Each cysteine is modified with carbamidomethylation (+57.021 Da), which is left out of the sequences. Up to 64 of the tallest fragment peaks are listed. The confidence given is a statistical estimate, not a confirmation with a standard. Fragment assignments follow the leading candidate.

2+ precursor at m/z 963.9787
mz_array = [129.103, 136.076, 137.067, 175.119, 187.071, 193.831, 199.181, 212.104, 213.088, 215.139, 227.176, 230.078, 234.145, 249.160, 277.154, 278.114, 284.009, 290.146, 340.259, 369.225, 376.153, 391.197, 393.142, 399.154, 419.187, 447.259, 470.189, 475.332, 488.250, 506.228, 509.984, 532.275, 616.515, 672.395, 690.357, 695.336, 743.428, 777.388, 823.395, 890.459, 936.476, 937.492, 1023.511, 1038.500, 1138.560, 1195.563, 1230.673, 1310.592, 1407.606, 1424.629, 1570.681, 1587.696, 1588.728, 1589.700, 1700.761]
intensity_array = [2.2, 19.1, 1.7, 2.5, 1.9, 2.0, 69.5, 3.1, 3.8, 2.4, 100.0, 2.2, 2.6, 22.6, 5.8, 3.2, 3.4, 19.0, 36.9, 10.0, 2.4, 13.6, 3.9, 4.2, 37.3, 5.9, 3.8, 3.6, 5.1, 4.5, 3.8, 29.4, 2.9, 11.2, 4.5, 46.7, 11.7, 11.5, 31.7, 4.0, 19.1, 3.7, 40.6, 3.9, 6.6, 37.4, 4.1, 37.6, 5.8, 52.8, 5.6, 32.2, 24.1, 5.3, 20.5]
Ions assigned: {"136.076": "immonium Y", "199.181": "a2+", "227.176": "b2+", "230.078": "int ND", "249.160": "int LY-CO", "277.154": "int LY", "278.114": "int YN", "290.146": "y2+", "340.259": "b3+", "391.197": "int LYN", "393.142": "int YND", "419.187": "y3+", "506.228": "int LYND", "532.275": "y4+", "695.336": "y5+", "823.395": "y6+", "936.476": "y7+", "1023.511": "y8+", "1195.563": "y10+", "1310.592": "y11+", "1407.606": "y12-NH3+", "1424.629": "y12+", "1587.696": "y13+"}
Possible identities:
* LILYNDGDSLQYIERD (confidence 99%)
Modifications: none; Calculated mass: 1925.9371 Da; Explained intensity: 78%; Backbone bonds with an ion: 12 of 15; Source protein: Serine/threonine-protein kinase PLK1 (PLK1, P53350); Protein's organism: Homo sapiens; Precursor neutral mass: 1925.943 Da

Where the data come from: The sample derives from Homo sapiens. Fragmentation mode: HCD.